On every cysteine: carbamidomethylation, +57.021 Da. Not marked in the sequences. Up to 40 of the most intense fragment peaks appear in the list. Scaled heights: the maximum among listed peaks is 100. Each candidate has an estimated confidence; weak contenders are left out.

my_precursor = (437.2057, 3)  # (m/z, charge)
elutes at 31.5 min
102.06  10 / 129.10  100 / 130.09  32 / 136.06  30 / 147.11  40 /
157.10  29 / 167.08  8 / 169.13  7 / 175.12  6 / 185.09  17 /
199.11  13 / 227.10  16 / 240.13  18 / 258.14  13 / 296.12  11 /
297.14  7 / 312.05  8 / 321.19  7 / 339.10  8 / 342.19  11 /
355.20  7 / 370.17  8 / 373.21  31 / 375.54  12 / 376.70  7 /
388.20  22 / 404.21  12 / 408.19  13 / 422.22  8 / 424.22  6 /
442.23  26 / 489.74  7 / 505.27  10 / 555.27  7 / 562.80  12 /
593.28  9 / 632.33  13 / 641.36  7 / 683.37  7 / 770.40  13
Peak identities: 147.11 [y1 +K]; 373.21 [y3 +PE]; 370.17 [y6++ +AKS[+79.9663]]; 408.19 [y10+++]; 185.09 [b2 +SP]; 442.23 [b4 +EK]; 770.40 [b7 +EAK]; 129.10 [y1-H2O]; 130.09 [y1-NH3]; 258.14 [y2-H2O]; 355.20 [y3-H2O]; 641.36 [y6-H3PO4]; 321.19 [y6-H3PO4++]; 562.80 [y10-H3PO4++]; 167.08 [b2-H2O]; 296.12 [b3-H2O]; 424.22 [b4-H2O]; 376.70 [b7-H2O++]; 157.10 [a2]; 199.11 [int PE-CO]; 227.10 [int PE]; 555.27 [int PEKEA]; 683.37 [int PEKEAK]; 102.06 [immonium E]
Interpretation: SPEKEAKS[+79.9663]PEK, probability 80%; else S[+79.9663]PEKEAKSPEK, probability 15%
Positional isomers that this scan does not fully resolve.
Measured neutral mass: 1308.595 Da

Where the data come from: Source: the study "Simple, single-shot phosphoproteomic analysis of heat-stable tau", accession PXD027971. The study covers Macaca mulatta and Rattus norvegicus. Conditions of this sample: material: dorsolateral prefrontal cortex; time: 15.5 years of age; age group: young; extract: heat-stable fraction, TiO2 phosphopeptide enrichment. The protease here was trypsin. Acquisition was done on Q Exactive.